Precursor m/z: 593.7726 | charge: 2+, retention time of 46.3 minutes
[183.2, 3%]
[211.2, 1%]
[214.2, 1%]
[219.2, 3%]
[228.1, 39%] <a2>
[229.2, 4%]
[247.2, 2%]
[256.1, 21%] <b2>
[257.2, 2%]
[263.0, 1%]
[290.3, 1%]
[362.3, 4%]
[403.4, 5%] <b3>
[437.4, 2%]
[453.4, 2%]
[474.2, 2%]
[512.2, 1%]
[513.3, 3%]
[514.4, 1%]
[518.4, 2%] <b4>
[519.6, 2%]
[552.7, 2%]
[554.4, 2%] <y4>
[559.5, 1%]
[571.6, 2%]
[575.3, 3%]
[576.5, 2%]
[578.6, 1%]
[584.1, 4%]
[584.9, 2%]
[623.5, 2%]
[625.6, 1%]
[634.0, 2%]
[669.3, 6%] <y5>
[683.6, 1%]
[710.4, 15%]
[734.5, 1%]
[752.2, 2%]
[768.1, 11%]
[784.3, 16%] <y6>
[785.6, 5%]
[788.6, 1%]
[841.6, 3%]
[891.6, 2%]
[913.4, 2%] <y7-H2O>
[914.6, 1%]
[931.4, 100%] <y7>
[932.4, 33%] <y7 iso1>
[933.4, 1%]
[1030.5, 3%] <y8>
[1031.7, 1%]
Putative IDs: {"(+57.02)-VVFDDTYDR": "80%", "anything else": "20%"}
Measured neutral mass: 1185.531 Da

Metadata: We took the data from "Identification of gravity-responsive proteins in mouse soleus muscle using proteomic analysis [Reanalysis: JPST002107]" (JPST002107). The sample was obtained from Mus musculus. Protein digestion was performed with trypsin. Run on LTQ Orbitrap Elite, fragmented with CID. Expect fragment mass errors of up to 0.5 m/z.